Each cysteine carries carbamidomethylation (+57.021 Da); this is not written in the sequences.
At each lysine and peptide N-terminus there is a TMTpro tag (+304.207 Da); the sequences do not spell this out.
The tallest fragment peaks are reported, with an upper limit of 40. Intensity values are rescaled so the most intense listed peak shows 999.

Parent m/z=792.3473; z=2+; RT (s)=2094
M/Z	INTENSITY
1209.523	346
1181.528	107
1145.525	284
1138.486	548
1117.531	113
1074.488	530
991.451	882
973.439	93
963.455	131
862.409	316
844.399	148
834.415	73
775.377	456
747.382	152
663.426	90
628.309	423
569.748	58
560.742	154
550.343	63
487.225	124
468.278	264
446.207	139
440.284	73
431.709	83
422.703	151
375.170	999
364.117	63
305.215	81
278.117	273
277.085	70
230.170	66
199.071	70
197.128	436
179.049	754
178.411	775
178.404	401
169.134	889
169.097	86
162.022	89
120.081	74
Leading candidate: YCFSEM(+15.99)APVC - almost certain, 99%
Elemental formula: C62[13C]7H103N13[15N]2O21S3 | Monoisotopic mass: 1582.6791 Da | Error: +0.6 ppm | Matched intensity: 80% | Backbone bonds with an ion: 9 of 9 | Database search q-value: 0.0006 | Protein: SUMO-activating enzyme subunit 1 (SAE1, Q9UBE0) | Location: 294-303 | Species: Homo sapiens | Residues whose order the peaks leave open: none
Matched peaks:
- Imm-F, 120.081
- internal AP, 169.097
- internal PV-CO, 169.134
- y1, 179.049
- internal PV, 197.128
- internal EM(+15.99), 277.085
- y2, 278.117
- tag ion, 305.215
- internal SEM(+15.99), 364.117
- y3, 375.170
- a1, 440.284
- y4, 446.207
- b1, 468.278
- b2, 628.309
- a3, 747.382
- b3, 775.377
- a4, 834.415
- b4-H2O, 844.399
- b4, 862.409
- a5, 963.455
- b5-H2O, 973.439
- b5, 991.451
- b6-CH4SO, 1074.488
- b6, 1138.486
- b7-CH4SO, 1145.525
- a7, 1181.528
- b7, 1209.523

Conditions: Organism(s): Homo sapiens. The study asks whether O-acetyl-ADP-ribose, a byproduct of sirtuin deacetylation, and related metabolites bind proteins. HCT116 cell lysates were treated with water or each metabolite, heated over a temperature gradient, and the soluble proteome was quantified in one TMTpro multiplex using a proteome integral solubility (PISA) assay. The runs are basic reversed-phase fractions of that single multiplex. Recorded for this sample: strain: HCT116; material: cell lysate; extract: soluble fraction after 48-58 °C heat gradient; multiplexed treatments: water control, O-acetyl-ADP-ribose, ADP-ribose, nicotinamide, NAD, AMP (1 mM each). Proteolysis was carried out with trypsin. Which instrument and fragmentation? Orbitrap Fusion Lumos and HCD.